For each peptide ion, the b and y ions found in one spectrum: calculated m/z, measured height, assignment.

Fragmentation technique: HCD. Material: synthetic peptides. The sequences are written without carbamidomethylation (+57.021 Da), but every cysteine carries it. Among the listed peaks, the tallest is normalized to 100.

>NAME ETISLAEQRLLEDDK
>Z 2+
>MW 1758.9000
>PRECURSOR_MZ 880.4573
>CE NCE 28
# mass/charge	I	annotation
147.113	31	y1
231.098	20	b2
262.140	100	y2
344.182	6	b3
377.167	45	y3
431.214	12	b4
506.209	35	y4
544.298	4	b5
608.812	6	y10++
615.335	4	b6
619.293	14	y5
665.354	8	y11++
708.870	37	y12++
732.377	10	y6
765.412	37	y13++
815.936	24	y14++
872.436	16	b8
888.479	12	y7
1016.537	24	y8
1028.537	10	b9
1141.621	14	b10
1145.580	27	y9
1216.617	53	y10
1254.705	31	b11
1329.701	16	y11
1383.748	27	b12
1416.733	29	y12
1498.775	45	b13
1529.817	4	y13
1613.802	16	b14

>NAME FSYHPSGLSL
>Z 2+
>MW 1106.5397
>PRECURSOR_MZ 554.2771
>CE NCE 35
# mass/charge	I	annotation
110.071	54	H immonium
132.102	82	y1
219.134	100	y2
360.161	3	b6++
388.672	3	b7++
398.171	2	b3
488.730	2	b9++
535.230	62	b4
573.324	17	y6
632.283	3	b5
710.383	3	y7
719.315	3	b6
776.336	34	b7
873.446	4	y8
889.420	36	b8
960.479	6	y9
976.452	11	b9

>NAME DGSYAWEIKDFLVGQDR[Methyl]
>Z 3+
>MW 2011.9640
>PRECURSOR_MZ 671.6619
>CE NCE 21
# mass/charge	I	annotation
173.056	4	b2
189.135	1	y1
260.088	6	b3
294.659	19	y5++
304.162	3	y2
351.201	7	y6++
423.151	5	b4
424.735	2	y7++
432.220	9	y3
489.242	100	y4
494.188	15	b5
546.296	10	y9++
583.262	7	b10++
588.310	89	y5
602.838	10	y10++
656.796	29	b11++
667.359	19	y11++
680.267	10	b6
701.394	19	y6
713.338	50	b12++
760.399	56	y12++
762.872	36	b13++
791.383	4	b14++
795.917	44	y13++
809.310	7	b7
848.462	2	y7
855.412	2	b15++
877.449	18	y14++
912.926	1	b16++
920.965	11	y15++
922.394	14	b8
949.476	3	y16++
963.489	4	y8
1165.516	7	b10
1312.584	16	b11
1425.668	11	b12

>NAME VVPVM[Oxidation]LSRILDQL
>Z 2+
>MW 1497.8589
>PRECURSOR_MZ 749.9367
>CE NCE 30
# mass/charge	I	annotation
132.102	1	y1
199.144	11	b2
260.160	7	y2
296.197	2	b3
375.187	8	y3
488.271	2	y4
552.808	1	y9++
601.356	2	y5
602.342	2	y10++
650.868	100	y11++
700.403	6	y12++
757.457	3	y6
844.489	11	y7
898.518	3	b8
957.573	13	y8
1011.602	2	b9
1104.608	21	y9
1124.686	5	b10
1203.677	4	y10
1239.713	3	b11
1300.729	19	y11

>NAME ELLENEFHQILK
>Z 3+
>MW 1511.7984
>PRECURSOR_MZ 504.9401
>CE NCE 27
# mass/charge	I	annotation
147.113	12	y1
243.134	24	b2
260.197	7	y2
319.703	3	y5++
373.281	3	y3
393.237	8	y6++
457.758	7	y7++
501.340	7	y4
514.780	73	y8++
579.301	100	y9++
635.843	93	y10++
638.398	11	y5
692.385	3	y11++
785.467	9	y6
914.509	3	y7
1012.473	3	b8
1028.552	4	y8

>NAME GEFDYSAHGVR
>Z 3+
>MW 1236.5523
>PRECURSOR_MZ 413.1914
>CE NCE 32
# mass/charge	I	annotation
175.119	23	y1
187.071	42	b2
234.638	39	y4++
270.156	17	y5++
274.187	5	y2
313.672	41	y6++
331.209	58	y3
334.140	1	b3
395.204	54	y7++
452.717	34	y8++
468.268	66	y4
526.251	12	y9++
539.305	54	y5
626.337	100	y6
789.400	44	y7
904.427	26	y8

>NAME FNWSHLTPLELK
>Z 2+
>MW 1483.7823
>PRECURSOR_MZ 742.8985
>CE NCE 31
# mass/charge	I	annotation
147.113	71	y1
260.197	99	y2
262.119	89	b2
389.239	19	y3
443.714	3	b7++
448.198	22	b3
475.787	35	y8++
492.240	14	b8++
502.324	6	y4
519.303	17	y9++
535.230	11	b4
548.782	4	b9++
599.376	100	y5
612.343	52	y10++
613.304	10	b10++
669.364	34	y11++
672.289	29	b5
700.424	76	y6
785.373	46	b6
813.508	56	y7
886.421	67	b7
950.567	50	y8
983.473	2	b8
1037.599	60	y9
1096.557	19	b9
1225.600	45	b10
1338.684	15	b11

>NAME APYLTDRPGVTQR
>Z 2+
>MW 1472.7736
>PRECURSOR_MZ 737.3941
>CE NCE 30
# mass/charge	I	annotation
175.119	40	y1
407.238	100	y7++
657.368	40	y6
813.469	20	y7